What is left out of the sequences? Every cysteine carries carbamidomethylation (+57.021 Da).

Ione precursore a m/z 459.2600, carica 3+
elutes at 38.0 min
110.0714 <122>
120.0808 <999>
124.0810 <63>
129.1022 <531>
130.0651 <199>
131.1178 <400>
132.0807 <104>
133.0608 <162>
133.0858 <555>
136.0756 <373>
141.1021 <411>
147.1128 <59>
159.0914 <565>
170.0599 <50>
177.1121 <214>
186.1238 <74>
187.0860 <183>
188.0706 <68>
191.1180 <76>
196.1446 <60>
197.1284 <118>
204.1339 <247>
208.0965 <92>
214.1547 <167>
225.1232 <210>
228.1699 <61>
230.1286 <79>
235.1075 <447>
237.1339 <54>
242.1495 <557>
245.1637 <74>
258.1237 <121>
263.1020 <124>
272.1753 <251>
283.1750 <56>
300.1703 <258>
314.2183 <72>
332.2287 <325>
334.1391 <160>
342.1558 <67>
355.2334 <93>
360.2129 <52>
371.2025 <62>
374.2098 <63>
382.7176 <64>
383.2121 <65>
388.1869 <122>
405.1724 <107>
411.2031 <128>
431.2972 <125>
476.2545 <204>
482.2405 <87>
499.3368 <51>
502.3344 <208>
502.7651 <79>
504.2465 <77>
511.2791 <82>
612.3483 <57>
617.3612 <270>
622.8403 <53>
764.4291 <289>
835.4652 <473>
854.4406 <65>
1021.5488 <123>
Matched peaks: 147.1128: y(1) | 204.1339: y(2) | 332.2287: y(3) | 431.2972: y(4) | 502.3344: y(5) | 617.3612: y(6) | 764.4291: y(7) | 382.7176: y(7)(2+) | 835.4652: y(8) | 1021.5488: y(9) | 511.2791: y(9)(2+) | 242.1495: b(2) | 355.2334: b(3) | 612.3483: b(5) | 129.1022: y(1)-H2O | 186.1238: y(2)-H2O | 314.2183: y(3)-H2O | 502.7651: y(9)-NH3(2+) | 622.8403: y(11)-H2O(2+) | 225.1232: b(2)-NH3 | 214.1547: a(2) | 228.1699: internal VK | 230.1286: internal WA-CO | 235.1075: internal FD-CO | 258.1237: internal WA | 263.1020: internal FD | 272.1753: internal LW-CO | 300.1703: internal LW | 334.1391: internal AFD | 120.0808: Imm-F | 159.0914: Imm-W
Peptide: IQLWAFDAVKGK [90%]
PTMs: none; Backbone bonds with an ion: 10 of 11; Neutral mass: 1374.758 Da

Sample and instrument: The sample was taken from Homo sapiens. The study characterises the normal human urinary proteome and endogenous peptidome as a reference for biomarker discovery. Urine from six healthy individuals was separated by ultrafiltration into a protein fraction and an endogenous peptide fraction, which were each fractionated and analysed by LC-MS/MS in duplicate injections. Sample conditions: material: urine; clinical group: healthy; extract: protein fraction (ultrafiltration retentate, digested); fraction: fraction 6; method: LC-MS/MS, Q Exactive. Fragmentation was carried out by HCD.